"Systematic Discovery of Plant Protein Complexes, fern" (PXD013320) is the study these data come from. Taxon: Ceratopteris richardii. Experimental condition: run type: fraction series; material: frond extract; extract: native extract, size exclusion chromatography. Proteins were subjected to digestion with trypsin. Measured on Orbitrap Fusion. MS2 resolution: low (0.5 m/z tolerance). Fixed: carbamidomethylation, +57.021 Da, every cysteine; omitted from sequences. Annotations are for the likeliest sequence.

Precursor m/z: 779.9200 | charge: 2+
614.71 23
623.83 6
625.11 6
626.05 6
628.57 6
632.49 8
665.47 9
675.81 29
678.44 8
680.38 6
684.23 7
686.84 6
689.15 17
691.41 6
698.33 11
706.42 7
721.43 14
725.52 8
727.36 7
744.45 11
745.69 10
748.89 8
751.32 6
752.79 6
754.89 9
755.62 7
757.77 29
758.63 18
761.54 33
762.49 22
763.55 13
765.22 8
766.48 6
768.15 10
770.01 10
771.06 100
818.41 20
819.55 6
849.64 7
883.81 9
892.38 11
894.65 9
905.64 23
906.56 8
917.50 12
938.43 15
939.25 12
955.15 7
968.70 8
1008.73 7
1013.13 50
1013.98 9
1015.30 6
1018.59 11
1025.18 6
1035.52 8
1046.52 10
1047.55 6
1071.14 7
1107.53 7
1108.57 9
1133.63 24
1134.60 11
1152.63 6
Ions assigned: 623.83 -> y11^2+, 680.38 -> y12^2+, 771.06 -> parent-H2O^2+, 818.41 -> y7, 819.55 -> y7 isotope, 917.50 -> y8, 1018.59 -> y9, 1133.63 -> y10, 1134.60 -> y10 isotope, 1152.63 -> b11-NH3
What it could be:
  QALIDTVESLVENK - 99%
Elemental formula: C67H115N17O25; Precursor mass error: +0.3 ppm; Intensity explained: 25%; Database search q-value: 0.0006; Neutral mass: 1557.825 Da